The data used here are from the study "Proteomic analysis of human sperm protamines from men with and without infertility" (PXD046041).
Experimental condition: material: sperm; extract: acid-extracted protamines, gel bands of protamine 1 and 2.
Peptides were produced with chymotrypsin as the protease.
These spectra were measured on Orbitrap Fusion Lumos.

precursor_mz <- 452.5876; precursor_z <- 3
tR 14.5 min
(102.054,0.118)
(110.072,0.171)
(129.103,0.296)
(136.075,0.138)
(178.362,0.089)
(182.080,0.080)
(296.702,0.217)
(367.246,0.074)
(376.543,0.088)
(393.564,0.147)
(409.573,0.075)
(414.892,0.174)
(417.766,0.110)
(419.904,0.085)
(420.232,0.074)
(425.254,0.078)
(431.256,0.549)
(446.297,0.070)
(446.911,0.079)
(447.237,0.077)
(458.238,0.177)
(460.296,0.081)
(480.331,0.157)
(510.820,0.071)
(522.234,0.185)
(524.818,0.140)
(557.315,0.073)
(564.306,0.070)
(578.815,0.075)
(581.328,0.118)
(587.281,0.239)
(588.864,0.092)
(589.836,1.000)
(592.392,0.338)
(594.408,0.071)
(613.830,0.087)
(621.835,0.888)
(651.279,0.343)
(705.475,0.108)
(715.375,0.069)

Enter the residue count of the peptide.
Residues: 11.

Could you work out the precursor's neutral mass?
By the relation M = (m/z − 1.00728) × 3, M is 1354.741 Da.

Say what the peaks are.
522.234 (y4) | 651.279 (y5) | 621.835 (y10²⁺) | 414.892 (y10³⁺) | 367.246 (b3) | 480.331 (b4) | 705.475 (b6) | 417.766 (b7²⁺) | 458.238 (y4-CH4SO) | 587.281 (y5-CH4SO) | 715.375 (y6-CH4SO) | 564.306 (y9-H2O²⁺) | 589.836 (y10-CH4SO²⁺) | 431.256 (precursor-CH4SO³⁺) | 446.911 (precursor-NH3³⁺) | 592.392 (PRLPK internal) | 102.054 (Imm-E)

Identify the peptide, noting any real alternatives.
1. LPRLPKEARM[Oxidation]E (99%)